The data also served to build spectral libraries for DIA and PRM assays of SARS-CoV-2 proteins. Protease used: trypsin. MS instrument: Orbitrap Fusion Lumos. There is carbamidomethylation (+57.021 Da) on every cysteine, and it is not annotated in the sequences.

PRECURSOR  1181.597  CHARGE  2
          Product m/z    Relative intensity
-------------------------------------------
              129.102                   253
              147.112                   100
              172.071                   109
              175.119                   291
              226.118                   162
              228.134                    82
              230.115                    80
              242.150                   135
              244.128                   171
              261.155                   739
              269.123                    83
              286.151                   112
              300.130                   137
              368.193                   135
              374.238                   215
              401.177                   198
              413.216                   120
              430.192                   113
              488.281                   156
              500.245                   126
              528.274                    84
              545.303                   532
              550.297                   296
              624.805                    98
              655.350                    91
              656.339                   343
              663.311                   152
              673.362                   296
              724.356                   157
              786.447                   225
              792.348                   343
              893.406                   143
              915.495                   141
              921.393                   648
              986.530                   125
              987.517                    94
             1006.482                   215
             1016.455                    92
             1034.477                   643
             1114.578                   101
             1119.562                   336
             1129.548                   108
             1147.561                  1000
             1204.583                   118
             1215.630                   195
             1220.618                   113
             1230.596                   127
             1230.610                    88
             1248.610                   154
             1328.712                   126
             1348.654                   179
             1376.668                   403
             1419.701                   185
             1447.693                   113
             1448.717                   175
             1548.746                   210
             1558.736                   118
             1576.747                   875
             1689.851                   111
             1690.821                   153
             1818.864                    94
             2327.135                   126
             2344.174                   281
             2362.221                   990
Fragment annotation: 147.112 is y1, 261.155 is y2, 374.238 is y3, 488.281 is y4, 545.303 is y5, 673.362 is y6, 786.447 is y7, 915.495 is y8, 986.530 is y9, 1114.578 is y10, 1215.630 is y11, 1328.712 is y12, 286.151 is b2, 401.177 is b3, 500.245 is b4, 663.311 is b5, 792.348 is b6, 921.393 is b7, 1034.477 is b8, 1147.561 is b9, 1248.610 is b10, 624.805 is b10^2, 1376.668 is b11, 1447.693 is b12, 724.356 is b12^2, 1576.747 is b13, 129.102 is y1-18, 244.128 is y2-17, 528.274 is y5-17, 656.339 is y6-17, 269.123 is b2-17, 1129.548 is b9-18, 1230.596 is b10-18, 1558.736 is b13-18, 1006.482 is a8, 1119.562 is a9, 1220.618 is a10, 1419.701 is a12, 1548.746 is a13, 172.071 is int. GN, 228.134 is int. NI, 230.115 is int. TQ, 242.150 is int. IQ, 300.130 is int. QGN, 413.216 is int. IQGN, 430.192 is int. TQAE
ID: ERDVYEELLTQAEIQGNINK, probability 99%
Mods: none | Chemical formula: C101H164N28O37 | Share of listed intensity explained: 75% | Backbone bonds with an ion: 18 of 19 | Observed mass: 2361.179 Da | Order not shown by the fragments: E1-R2